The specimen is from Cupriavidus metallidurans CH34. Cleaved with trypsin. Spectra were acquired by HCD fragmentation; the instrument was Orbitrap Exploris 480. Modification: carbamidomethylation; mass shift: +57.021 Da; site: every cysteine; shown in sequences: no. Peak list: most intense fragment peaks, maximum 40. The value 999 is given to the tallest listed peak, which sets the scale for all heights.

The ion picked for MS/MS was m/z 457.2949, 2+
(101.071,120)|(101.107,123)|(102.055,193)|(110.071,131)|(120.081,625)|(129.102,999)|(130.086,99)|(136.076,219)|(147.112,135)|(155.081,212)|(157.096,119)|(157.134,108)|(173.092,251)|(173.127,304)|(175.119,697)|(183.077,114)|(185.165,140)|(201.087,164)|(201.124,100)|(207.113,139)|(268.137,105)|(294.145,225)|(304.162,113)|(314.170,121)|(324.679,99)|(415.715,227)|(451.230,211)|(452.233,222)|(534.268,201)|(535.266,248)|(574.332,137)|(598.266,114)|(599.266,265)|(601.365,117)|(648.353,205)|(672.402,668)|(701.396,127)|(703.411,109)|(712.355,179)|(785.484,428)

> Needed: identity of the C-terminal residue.
Arginine [R].

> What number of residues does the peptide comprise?
It has 8 residues.

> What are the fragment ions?
101.11: a1 | 102.06: immonium E | 175.12: y1 | 314.17: LAE internal | 601.37: y5 | 672.40: y6 | 785.48: y7

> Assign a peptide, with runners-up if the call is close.
KLAELIAR [99%]

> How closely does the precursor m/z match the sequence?
Calculated m/z 457.2951 implies an error of -0.4 ppm.

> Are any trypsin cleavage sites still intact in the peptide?
Yes, 1: after K1.